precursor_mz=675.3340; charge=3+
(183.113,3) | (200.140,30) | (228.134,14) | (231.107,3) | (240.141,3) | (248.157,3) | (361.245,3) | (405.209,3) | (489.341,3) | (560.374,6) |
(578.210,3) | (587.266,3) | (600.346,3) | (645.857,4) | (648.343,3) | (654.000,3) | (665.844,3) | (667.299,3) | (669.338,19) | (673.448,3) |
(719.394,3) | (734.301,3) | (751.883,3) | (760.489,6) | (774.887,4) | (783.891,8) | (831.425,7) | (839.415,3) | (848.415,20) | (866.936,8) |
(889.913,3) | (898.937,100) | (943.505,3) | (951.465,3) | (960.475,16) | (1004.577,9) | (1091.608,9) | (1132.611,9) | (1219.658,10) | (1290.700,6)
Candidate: NLTEEM(ox)ASQDESIAKLTK [low] / NLTEEM(ox)ASQDESLAKLTK [low]
Ion assignments for the first candidate:
y2: 248.157
y3: 361.245
y4: 489.341
y5: 560.374
y6: 673.448
y7: 760.489
y9: 1004.577
y10: 1132.611
y11: 1219.658
y12: 1290.700
y12^2: 645.857
y14^2: 783.891
y15^2: 848.415
y16^2: 898.937
b2: 228.134
b5: 587.266
b6: 734.301
y14-H2O^2: 774.887
y15-H2O^2: 839.415
y16-CH4SO^2: 866.936
y16-H2O^2: 889.913
a2: 200.140
precursor-CH4SO^3: 654.000
precursor-H2O^3: 669.338

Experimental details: Species: Dicentrarchus labrax. Experimental condition: run type: pooled QC. The digestion used trypsin. Measurements were performed with TripleTOF 5600 as the instrument.